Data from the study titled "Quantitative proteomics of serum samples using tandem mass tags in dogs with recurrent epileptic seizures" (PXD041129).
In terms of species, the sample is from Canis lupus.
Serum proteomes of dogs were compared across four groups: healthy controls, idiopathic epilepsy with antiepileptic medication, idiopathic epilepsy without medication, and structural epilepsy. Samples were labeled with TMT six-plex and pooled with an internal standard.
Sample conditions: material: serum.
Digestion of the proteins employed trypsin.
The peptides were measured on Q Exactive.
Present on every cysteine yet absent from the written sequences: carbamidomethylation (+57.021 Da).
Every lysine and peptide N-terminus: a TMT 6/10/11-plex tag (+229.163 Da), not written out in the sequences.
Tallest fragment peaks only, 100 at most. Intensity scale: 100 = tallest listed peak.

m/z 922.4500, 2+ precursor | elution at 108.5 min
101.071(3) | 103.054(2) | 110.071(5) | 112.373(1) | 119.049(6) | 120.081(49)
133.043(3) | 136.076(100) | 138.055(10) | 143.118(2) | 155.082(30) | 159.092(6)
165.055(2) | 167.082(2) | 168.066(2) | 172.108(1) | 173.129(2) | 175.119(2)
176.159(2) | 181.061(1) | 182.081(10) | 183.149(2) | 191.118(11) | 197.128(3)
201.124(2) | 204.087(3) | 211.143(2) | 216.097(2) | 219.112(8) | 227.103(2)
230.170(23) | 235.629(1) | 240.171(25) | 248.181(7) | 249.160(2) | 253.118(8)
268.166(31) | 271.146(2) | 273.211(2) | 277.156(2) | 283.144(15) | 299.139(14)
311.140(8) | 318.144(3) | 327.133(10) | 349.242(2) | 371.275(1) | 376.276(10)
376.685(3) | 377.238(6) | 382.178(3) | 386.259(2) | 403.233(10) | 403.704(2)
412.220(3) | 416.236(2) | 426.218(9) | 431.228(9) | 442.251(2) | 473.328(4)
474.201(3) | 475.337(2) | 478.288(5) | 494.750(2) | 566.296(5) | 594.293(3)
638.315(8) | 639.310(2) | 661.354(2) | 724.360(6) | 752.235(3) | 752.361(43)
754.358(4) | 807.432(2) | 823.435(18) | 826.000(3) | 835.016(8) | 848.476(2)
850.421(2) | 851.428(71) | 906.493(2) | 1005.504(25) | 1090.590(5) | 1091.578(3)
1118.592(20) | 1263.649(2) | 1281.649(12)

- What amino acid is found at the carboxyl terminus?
  Y, tyrosine.

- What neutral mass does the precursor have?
  1842.885 Da = 2 × (m/z − 1.00728).

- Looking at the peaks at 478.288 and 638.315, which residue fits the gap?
  Gap 160.027: cysteine (C) with carbamidomethylation, residue mass 160.031.

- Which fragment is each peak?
  y1 at 182.081, y2 at 253.118, b1 at 377.238, b2 at 478.288, b3 at 638.315, b4 at 752.361, b5 at 851.428, b7 at 1005.504, b8 at 1118.592, b9 at 1281.649, y3-H2O at 382.178, b9-H2O at 1263.649, a1 at 349.242, a4 at 724.360, a5 at 823.435, a8 at 1090.590, PG internal at 155.082, FA-CO internal at 191.118, VP internal at 197.128, FA internal at 219.112, IY-CO internal at 249.160, PGI internal at 268.166, IY internal at 277.156, YF-CO internal at 283.144, YY-CO internal at 299.139, YF internal at 311.140, YY internal at 327.133, PGIY internal at 431.228, YYF internal at 474.201, PGIYY internal at 594.293, Imm-F at 120.081, Imm-C(cam) at 133.043, Imm-Y at 136.076, cleaved tag at 230.170

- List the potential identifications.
  1. FTCNVPGIYYFAY [99%]

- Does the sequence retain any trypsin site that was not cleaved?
  No site was missed.

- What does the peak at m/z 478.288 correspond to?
  The ion at m/z 478.288 is b2, corresponding to the first 2 residues (FT), charge 1+.

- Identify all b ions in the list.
  b1, b2, b3, b4, b5, b7, b8 and b9.

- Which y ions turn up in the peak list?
  y1 and y2.